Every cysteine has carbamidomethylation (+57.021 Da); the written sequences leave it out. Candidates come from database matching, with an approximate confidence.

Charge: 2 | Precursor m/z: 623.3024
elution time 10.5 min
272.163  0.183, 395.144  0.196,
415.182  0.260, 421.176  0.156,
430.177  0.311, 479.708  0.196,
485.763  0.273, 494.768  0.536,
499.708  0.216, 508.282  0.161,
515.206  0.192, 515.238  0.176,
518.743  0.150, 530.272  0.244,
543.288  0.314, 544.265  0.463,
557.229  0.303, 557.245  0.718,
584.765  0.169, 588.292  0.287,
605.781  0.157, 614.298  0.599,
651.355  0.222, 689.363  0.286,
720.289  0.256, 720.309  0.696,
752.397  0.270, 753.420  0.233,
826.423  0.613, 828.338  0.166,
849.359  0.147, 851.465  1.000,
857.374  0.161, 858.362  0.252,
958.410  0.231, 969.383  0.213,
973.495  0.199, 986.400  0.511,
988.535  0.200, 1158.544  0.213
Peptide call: ASNFHYHELK - 99%
Molecular formula: C57H80N16O16
Monoisotopic mass: 1244.5938 Da
Intensity explained: 40%
Cleavages seen: 7 of 9
From protein: Calcium-activated potassium channel subunit alpha-1 (KCNMA1, Q12791)
Taxon: Homo sapiens
Stretches of unproven order: A1-S2, L9-K10
Explained peaks:
557.245	b5
720.309	b6
826.423	y6
614.298	prec-H2O++
986.400	b8
544.265	y8++
689.363	y5
958.410	a8
969.383	b8-NH3
973.495	y7
508.282	y4-H2O
857.374	b7

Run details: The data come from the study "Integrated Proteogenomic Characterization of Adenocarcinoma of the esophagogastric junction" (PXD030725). The origin of the sample is Homo sapiens. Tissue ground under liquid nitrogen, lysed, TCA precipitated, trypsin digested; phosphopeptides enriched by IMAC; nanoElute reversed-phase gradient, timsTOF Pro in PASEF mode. Recorded for this sample: material: esophagogastric junction tissue. Protein digestion was performed with trypsin.